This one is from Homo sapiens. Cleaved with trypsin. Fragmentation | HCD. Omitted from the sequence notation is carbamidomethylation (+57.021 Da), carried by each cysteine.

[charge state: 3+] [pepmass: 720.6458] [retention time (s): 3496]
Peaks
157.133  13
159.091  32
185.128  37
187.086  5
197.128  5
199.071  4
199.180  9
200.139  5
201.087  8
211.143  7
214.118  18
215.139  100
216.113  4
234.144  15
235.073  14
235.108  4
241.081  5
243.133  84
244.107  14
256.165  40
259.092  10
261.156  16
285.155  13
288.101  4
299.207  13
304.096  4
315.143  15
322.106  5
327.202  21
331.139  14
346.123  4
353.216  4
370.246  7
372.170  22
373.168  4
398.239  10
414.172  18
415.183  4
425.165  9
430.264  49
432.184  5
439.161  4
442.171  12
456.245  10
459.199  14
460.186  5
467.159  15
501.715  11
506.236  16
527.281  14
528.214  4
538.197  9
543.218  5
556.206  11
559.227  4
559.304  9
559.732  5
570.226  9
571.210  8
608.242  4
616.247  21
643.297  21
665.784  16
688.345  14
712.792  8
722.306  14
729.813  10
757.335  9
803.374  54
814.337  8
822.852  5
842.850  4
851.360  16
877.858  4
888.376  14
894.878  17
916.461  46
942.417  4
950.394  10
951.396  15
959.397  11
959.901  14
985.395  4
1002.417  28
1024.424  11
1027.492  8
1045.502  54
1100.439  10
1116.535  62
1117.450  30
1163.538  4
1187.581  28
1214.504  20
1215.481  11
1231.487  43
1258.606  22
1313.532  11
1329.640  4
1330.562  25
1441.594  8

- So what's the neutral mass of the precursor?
  2158.916 Da, calculated as (m/z − 1.00728) × 3.

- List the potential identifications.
  LEESGWQVNN(+0.98)NMNHNMNK
Posterior probability: 99%

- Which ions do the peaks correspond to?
  261.156 = y2 +NK, 506.236 = y4 +NM, 643.297 = y5 +H, 757.335 = y6 +N, 888.376 = y7 +M, 1002.417 = y8 +N, 501.715 = y8++, 1117.450 = y9 +N(+0.98), 559.227 = y9++, 1231.487 = y10 +N, 616.247 = y10++, 1330.562 = y11 +V, 665.784 = y11++, 729.813 = y12++ +Q, 822.852 = y13++ +W, 851.360 = y14++ +G, 894.878 = y15++ +S, 959.397 = y16++ +E, 243.133 = b2 +LE, 372.170 = b3 +E, 950.394 = b16++, 985.395 = y8-NH3, 1313.532 = y11-NH3, 1441.594 = y12-NH3, 814.337 = y13-NH3++, 842.850 = y14-NH3++, 215.139 = a2, 331.139 = int. SGW, 346.123 = int. EES, 459.199 = int. SGWQ, 159.091 = imm W, 559.732 = y9++ iso1, 959.901 = y16++ iso1

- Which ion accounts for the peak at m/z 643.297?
  Assignment for m/z 643.297: y5, i.e. the last 5 residues (HNMNK), charge 1+.

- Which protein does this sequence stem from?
  Disks large-associated protein 5 (DLGAP5, Q15398), residues 530 to 547.

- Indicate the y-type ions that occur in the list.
  y2, y4, y5, y6, y7, y8, y9, y10, y11, y12, y13, y14, y15 and y16.

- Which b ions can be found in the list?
  b2, b3 and b16.